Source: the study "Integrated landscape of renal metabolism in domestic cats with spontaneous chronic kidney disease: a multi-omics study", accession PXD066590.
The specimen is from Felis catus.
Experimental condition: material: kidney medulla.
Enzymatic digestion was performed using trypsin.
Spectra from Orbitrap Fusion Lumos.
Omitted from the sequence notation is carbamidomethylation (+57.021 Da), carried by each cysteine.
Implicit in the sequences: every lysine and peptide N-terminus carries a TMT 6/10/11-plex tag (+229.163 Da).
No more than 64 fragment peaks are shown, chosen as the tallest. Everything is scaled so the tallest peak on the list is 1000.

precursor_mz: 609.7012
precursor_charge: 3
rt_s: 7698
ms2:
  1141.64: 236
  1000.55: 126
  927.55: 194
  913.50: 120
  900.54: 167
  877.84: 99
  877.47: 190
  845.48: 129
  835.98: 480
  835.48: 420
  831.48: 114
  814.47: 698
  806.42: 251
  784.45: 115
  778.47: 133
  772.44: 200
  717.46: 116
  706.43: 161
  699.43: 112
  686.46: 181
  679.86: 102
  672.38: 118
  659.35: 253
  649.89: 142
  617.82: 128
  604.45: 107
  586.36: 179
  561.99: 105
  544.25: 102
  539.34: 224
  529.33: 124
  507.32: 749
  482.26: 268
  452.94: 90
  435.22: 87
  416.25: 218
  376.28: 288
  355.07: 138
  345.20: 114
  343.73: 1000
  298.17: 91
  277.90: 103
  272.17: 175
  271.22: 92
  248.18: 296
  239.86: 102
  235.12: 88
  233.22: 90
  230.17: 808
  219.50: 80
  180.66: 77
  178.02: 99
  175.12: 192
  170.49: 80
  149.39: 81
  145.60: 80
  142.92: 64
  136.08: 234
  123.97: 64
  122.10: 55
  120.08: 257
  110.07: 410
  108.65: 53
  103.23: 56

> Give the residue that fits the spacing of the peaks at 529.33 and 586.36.
The separation is 57.03, consistent with glycine (G) at residue mass 57.02.

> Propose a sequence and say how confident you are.
WIGLDLVN[Deamidated]GKPR
Chance of being right: 0.99
Close rivals: none close

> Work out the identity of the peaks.
343.73,y4(2+)
230.17,whole tag
507.32,y7(2+)
814.47,b5
1141.64,b8
416.25,b1
927.55,b6
175.12,y1
686.46,y4
586.36,b3
272.17,y2
900.54,y6
706.43,y11(2+)
649.89,y10(2+)
778.47,b10(2+)
529.33,b2
784.45,y5-NH3
699.43,b4

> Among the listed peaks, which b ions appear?
b1, b2, b3, b4, b5, b6, b8 and b10.

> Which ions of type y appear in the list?
y1, y2, y4, y6, y7, y10 and y11.